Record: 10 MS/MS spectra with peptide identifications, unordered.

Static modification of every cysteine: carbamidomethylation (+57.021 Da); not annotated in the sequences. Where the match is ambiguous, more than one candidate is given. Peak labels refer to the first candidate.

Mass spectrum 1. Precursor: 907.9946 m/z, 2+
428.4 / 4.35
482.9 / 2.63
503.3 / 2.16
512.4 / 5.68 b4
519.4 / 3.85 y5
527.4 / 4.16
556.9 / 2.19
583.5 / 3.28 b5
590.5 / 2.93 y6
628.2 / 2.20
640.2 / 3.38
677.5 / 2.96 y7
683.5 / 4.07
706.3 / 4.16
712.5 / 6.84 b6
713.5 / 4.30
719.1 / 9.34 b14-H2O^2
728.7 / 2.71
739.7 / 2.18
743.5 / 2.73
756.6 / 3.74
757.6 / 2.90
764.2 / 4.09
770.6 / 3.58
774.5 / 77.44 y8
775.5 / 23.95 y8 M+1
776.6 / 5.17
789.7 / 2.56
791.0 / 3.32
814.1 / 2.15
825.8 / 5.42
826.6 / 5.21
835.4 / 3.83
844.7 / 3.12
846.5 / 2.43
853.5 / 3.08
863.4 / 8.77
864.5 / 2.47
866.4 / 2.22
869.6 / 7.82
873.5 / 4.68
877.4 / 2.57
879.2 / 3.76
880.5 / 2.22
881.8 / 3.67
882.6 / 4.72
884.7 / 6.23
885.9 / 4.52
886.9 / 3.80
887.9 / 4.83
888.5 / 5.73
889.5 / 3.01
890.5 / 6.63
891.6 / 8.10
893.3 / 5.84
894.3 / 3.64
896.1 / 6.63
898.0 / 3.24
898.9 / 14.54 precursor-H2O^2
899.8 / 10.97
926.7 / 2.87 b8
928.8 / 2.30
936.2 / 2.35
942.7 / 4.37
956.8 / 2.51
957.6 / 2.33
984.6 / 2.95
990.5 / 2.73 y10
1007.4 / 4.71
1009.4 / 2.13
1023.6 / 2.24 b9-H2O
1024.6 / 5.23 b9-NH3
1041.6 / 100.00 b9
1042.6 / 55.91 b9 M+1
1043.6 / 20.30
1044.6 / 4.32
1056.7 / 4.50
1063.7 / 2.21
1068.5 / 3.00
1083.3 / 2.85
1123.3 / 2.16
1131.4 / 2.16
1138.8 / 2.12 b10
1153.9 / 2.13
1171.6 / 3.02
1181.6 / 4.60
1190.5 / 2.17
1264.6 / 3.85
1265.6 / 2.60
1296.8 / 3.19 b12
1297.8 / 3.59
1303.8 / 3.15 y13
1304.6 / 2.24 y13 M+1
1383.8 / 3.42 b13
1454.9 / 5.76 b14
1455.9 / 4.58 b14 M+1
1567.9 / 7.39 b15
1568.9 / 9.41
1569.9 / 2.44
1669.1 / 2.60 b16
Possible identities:
1. RILEAELTDPSASAITK (99%)
Modified residues: none | Calculated monoisotopic mass: 1813.9785 Da | Mass error: -2.1 ppm | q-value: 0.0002

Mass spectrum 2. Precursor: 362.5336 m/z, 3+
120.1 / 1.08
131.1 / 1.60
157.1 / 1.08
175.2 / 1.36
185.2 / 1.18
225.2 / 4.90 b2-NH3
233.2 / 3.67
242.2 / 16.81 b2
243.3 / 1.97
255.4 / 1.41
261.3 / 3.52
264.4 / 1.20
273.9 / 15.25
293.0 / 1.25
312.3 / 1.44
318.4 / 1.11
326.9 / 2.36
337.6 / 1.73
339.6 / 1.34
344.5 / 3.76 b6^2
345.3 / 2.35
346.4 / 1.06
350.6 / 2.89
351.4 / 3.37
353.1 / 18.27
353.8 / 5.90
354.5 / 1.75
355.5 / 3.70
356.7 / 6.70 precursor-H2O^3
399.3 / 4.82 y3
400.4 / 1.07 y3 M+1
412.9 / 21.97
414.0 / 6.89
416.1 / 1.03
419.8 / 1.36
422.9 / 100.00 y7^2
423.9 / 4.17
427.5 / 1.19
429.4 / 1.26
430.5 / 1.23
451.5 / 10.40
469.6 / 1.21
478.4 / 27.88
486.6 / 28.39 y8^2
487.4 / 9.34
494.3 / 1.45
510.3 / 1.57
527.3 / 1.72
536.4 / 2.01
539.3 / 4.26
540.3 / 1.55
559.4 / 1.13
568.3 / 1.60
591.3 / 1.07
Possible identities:
1. IQIGFQSHR (99%)
Modified residues: none | Calculated monoisotopic mass: 1084.5778 Da | Mass error: +1.1 ppm | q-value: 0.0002

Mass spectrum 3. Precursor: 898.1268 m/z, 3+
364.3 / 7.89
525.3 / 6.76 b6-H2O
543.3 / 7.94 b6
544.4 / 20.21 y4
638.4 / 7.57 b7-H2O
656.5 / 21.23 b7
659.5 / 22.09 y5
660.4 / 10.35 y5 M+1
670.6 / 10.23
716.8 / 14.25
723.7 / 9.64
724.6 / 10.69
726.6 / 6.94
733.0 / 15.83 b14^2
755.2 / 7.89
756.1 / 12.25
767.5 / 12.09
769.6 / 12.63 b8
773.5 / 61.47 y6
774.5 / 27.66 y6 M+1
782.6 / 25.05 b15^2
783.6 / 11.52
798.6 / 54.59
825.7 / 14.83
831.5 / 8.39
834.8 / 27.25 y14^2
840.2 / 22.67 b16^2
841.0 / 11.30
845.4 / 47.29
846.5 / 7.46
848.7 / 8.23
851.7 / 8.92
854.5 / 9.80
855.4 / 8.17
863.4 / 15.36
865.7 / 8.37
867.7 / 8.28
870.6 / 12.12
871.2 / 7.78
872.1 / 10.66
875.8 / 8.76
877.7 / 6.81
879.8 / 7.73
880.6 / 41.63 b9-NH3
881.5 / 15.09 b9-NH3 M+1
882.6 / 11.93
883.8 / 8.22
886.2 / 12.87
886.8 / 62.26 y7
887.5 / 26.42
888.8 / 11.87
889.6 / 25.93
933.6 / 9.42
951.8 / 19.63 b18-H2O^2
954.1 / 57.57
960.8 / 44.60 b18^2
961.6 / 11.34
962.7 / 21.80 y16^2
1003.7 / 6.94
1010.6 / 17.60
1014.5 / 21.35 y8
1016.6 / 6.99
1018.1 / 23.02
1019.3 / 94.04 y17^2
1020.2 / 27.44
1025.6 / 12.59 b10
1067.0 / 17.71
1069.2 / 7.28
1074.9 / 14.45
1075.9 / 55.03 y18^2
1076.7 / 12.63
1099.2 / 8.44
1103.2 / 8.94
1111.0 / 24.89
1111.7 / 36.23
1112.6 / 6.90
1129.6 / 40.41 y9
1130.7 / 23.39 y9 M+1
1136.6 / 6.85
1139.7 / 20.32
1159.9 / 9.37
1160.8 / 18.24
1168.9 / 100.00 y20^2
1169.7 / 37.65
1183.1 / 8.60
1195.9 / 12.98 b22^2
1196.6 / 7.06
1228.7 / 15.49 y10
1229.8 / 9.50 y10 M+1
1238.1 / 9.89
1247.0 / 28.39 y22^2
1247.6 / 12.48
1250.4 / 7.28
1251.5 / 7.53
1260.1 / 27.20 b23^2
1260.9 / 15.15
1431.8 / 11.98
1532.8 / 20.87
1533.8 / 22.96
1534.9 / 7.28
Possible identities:
1. LSGVDAIIQQHSSQVDQLNDQLQR (99%)
Modified residues: none | Calculated monoisotopic mass: 2691.3576 Da | Mass error: +0.4 ppm | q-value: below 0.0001

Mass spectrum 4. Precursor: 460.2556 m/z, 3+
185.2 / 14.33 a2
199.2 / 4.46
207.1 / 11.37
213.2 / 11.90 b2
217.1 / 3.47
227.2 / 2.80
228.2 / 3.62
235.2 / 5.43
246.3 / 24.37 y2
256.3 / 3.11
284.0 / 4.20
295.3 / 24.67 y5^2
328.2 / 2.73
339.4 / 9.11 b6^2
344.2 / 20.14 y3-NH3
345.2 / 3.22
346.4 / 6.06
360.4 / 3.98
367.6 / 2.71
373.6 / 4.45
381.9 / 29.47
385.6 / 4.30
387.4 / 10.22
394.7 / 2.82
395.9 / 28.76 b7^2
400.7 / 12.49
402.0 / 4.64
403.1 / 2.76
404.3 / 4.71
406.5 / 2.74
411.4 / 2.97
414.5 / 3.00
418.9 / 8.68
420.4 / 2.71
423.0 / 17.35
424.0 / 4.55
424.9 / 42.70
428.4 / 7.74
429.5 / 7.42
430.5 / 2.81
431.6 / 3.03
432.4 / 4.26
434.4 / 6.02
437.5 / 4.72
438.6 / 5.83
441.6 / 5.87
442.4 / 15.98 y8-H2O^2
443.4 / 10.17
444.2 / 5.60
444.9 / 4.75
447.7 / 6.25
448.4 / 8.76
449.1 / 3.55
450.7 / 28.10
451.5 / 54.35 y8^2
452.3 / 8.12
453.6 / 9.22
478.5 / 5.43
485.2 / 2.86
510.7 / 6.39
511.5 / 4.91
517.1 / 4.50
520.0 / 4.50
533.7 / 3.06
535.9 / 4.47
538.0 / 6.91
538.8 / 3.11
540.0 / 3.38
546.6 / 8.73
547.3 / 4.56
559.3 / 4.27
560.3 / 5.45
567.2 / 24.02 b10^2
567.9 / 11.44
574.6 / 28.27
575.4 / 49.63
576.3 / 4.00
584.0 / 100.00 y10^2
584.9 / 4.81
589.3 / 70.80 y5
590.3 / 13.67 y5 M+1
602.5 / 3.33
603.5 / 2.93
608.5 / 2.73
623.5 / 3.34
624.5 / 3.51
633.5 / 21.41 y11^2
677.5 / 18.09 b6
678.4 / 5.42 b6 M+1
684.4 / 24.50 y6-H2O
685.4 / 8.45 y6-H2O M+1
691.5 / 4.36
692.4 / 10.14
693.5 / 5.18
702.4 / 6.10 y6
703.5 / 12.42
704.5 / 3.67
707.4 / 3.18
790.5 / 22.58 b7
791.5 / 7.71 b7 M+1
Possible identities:
1. LVQHAQIPMDVK (99%)
Modified residues: none | Calculated monoisotopic mass: 1377.7439 Da | Mass error: +0.8 ppm | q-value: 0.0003

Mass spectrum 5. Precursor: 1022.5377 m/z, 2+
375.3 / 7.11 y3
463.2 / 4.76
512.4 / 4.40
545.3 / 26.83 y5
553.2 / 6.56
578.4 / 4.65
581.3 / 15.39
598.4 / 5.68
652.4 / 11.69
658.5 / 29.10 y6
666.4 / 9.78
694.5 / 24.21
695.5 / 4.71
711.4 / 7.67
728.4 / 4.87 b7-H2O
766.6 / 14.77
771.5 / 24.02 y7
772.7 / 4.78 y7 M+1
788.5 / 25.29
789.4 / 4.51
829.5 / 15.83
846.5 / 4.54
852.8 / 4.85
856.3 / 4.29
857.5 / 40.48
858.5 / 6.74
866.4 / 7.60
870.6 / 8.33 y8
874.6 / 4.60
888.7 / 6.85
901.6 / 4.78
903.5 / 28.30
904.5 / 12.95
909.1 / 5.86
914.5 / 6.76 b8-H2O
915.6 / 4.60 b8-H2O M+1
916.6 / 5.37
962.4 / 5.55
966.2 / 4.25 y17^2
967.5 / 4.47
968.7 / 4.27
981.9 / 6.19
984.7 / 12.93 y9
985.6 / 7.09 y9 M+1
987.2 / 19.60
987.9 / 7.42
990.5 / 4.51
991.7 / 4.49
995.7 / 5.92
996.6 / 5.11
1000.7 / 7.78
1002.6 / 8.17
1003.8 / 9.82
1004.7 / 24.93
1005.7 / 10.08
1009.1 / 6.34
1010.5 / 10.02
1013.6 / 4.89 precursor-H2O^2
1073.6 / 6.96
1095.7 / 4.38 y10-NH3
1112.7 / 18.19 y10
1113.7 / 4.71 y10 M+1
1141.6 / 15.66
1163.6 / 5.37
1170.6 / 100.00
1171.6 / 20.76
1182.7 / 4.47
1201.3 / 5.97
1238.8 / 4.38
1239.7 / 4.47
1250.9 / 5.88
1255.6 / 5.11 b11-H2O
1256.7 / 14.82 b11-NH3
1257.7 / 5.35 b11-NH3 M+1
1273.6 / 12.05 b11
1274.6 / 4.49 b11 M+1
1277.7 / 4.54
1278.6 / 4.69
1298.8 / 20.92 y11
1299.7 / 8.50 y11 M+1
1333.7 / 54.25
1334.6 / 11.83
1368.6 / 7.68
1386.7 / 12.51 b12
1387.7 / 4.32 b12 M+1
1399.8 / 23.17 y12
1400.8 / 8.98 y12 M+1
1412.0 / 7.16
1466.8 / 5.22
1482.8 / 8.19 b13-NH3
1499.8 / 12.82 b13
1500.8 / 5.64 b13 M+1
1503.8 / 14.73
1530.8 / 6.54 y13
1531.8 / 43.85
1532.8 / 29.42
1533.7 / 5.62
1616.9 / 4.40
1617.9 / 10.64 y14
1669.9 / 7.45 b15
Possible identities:
1. IQNASMTWQNVILGLNNK (99%)
Modified residues: none | Calculated monoisotopic mass: 2043.0571 Da | Mass error: +1.8 ppm | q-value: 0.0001

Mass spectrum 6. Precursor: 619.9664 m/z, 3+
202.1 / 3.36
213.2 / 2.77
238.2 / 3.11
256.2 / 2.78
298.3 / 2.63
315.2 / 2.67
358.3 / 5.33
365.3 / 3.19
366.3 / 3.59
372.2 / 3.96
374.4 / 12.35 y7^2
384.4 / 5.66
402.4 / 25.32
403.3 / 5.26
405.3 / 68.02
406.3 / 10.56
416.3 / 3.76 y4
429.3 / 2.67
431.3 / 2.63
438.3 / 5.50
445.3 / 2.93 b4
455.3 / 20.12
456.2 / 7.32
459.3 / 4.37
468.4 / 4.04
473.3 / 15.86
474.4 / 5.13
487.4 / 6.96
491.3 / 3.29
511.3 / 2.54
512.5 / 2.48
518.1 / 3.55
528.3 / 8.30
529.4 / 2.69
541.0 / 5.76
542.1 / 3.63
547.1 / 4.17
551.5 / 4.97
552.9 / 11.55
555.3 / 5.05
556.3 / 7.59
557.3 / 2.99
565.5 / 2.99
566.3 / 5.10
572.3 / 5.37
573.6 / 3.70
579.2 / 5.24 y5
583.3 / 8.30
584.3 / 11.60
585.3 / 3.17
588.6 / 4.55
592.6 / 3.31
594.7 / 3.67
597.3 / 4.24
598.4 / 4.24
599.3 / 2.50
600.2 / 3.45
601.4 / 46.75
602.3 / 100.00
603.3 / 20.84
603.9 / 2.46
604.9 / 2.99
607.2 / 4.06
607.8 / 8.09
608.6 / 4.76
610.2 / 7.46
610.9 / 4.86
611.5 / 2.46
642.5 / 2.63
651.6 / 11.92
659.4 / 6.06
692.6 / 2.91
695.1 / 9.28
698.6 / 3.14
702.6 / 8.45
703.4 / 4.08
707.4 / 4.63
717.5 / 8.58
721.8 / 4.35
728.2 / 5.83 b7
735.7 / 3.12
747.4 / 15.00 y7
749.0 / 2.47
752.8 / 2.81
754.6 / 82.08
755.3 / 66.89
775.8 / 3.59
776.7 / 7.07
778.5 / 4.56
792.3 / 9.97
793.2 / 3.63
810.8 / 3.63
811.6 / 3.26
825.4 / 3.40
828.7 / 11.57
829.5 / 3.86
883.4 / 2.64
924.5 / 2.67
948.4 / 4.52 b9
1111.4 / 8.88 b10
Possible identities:
1. LAEMPADYGYPAYLGAR (90%)
Modified residues: none | Calculated monoisotopic mass: 1856.8767 Da | Mass error: +0.3 ppm | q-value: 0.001

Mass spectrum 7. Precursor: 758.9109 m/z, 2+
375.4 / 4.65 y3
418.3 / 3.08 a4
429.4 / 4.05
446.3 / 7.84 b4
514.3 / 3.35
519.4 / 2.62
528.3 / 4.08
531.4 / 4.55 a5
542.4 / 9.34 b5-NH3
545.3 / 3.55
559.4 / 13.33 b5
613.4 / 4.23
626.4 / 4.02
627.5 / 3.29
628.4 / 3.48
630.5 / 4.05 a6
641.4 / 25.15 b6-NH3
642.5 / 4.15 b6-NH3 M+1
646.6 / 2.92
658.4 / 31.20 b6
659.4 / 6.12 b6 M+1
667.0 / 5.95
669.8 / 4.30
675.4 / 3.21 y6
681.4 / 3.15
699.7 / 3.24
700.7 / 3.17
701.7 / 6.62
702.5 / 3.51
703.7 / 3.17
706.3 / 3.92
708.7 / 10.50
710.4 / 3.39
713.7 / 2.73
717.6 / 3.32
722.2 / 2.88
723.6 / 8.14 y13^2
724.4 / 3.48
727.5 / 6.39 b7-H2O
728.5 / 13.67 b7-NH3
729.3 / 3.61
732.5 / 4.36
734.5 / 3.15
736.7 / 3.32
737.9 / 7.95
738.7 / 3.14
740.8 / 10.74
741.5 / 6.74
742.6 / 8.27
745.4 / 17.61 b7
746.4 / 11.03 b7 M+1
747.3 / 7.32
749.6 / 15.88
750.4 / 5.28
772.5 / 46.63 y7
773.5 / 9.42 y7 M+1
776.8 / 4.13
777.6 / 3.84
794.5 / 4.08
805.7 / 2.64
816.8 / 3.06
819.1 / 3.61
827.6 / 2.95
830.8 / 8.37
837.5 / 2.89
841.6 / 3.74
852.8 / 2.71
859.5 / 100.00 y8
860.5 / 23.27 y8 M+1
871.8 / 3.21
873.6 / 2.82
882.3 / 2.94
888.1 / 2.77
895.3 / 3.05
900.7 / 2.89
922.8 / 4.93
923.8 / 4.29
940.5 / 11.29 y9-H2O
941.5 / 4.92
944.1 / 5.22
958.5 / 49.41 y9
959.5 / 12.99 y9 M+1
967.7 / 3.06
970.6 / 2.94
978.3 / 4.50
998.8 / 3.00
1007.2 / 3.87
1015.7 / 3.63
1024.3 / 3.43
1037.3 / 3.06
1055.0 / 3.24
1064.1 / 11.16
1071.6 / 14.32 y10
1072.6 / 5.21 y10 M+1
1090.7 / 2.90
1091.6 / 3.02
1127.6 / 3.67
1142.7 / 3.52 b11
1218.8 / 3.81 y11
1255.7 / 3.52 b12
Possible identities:
1. ALNFLVSPGGWIDK (99%)
Modified residues: none | Calculated monoisotopic mass: 1515.8086 Da | Mass error: -0.9 ppm | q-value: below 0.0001

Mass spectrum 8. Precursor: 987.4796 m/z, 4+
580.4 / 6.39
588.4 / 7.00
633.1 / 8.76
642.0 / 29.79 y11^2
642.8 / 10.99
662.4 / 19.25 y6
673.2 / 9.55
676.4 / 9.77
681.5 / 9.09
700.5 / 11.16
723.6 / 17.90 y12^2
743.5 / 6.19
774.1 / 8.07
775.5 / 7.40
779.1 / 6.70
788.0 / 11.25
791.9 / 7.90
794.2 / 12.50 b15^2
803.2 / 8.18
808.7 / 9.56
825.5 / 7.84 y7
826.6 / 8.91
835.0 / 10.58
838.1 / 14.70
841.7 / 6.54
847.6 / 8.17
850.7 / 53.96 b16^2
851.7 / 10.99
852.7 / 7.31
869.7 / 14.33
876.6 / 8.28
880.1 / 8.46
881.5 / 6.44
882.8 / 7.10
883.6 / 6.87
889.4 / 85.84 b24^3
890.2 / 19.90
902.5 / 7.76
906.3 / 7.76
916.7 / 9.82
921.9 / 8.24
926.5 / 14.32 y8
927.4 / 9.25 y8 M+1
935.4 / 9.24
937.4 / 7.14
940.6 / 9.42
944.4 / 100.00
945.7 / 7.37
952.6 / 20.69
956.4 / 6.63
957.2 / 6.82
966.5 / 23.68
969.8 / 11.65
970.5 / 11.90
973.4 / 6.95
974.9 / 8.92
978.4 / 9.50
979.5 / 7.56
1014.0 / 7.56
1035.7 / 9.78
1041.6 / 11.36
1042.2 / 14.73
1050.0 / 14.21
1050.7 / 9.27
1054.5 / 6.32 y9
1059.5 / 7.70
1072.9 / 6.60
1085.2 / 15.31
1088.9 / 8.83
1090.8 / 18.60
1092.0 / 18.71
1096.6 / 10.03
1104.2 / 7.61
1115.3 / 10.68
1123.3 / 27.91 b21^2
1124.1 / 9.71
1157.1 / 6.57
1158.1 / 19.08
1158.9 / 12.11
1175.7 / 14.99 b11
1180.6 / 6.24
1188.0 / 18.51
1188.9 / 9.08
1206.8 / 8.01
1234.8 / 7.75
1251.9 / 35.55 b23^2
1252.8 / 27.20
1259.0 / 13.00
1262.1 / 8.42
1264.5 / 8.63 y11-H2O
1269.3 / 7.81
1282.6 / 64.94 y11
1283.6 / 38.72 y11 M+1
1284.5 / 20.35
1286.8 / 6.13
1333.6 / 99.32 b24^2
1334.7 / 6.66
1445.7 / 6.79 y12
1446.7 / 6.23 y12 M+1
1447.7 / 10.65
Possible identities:
1. AHDLVAAQQLKPVTNLPDDAFEQYPMQTYGEDSVR (99%)
Modified residues: none | Calculated monoisotopic mass: 3945.8843 Da | Mass error: +1.3 ppm | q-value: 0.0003

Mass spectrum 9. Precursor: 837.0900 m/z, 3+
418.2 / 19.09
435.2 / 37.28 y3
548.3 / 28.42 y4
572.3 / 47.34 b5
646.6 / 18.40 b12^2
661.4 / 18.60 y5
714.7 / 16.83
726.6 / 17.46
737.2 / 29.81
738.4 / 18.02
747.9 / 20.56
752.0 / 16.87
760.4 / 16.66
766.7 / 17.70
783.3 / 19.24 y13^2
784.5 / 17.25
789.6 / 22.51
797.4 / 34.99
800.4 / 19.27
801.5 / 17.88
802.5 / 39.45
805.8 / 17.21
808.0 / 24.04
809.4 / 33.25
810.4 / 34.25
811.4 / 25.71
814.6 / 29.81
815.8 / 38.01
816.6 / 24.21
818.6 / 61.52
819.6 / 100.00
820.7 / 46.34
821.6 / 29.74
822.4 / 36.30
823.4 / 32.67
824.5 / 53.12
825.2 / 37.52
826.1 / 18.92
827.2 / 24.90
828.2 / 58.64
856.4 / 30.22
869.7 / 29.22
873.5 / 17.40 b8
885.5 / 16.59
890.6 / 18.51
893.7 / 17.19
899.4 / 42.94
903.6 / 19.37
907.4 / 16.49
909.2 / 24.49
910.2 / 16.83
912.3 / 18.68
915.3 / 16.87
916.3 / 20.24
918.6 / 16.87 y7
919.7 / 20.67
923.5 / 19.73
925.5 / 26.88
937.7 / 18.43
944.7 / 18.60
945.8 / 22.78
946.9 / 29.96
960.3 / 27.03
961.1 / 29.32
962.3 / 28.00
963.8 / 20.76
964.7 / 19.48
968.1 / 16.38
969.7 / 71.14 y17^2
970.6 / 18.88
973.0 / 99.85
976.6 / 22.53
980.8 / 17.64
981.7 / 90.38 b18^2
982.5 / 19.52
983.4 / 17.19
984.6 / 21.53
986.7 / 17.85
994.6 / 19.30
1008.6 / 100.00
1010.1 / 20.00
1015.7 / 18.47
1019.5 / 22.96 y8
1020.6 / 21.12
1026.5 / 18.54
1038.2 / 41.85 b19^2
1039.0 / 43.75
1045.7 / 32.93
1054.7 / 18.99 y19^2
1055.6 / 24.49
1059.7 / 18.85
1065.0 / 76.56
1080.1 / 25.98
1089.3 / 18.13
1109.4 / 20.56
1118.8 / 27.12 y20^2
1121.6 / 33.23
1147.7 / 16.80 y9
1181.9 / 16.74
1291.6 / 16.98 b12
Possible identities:
1. CLQGIPGFAYAIAQTEQLLQCK (99%)
Modified residues: only the fixed ones | Calculated monoisotopic mass: 2508.2505 Da | Mass error: -0.9 ppm | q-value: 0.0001

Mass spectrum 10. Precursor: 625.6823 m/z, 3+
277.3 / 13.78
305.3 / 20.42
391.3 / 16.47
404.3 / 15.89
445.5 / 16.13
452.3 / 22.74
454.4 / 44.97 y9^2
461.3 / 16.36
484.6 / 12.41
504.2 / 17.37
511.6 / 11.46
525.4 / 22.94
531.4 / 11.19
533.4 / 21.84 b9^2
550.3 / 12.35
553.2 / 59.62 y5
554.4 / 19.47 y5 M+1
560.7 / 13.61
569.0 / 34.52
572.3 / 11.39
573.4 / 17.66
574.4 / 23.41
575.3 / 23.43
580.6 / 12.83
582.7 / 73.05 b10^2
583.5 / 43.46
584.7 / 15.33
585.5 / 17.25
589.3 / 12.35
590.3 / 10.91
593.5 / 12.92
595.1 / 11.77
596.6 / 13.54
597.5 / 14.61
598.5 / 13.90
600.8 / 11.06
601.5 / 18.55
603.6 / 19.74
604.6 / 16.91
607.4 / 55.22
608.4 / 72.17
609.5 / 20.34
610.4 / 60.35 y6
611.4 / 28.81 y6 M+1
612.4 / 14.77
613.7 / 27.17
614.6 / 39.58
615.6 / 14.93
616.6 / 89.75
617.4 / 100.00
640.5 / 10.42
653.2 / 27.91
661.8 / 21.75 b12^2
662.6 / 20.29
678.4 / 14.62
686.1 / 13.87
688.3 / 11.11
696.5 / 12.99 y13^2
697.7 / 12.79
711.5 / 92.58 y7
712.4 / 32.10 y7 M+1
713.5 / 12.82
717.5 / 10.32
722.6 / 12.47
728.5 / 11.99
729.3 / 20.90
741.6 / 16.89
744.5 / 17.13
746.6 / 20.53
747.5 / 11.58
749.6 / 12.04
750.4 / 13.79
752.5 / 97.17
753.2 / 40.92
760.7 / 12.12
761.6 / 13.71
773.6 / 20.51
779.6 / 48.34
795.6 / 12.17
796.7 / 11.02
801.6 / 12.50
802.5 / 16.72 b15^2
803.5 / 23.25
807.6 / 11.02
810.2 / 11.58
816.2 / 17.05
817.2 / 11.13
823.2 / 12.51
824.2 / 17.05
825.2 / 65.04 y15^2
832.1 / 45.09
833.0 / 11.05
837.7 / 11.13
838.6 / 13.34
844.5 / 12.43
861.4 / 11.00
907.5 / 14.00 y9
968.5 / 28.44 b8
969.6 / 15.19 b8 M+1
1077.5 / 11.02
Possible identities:
1. LLQEKLDQPVTGPPSPR (99%)
Modified residues: none | Calculated monoisotopic mass: 1874.0262 Da | Mass error: -0.6 ppm | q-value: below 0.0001

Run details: Sample organism: Magallana gigas. Digested with trypsin. MS2 resolution: low (0.5 m/z tolerance).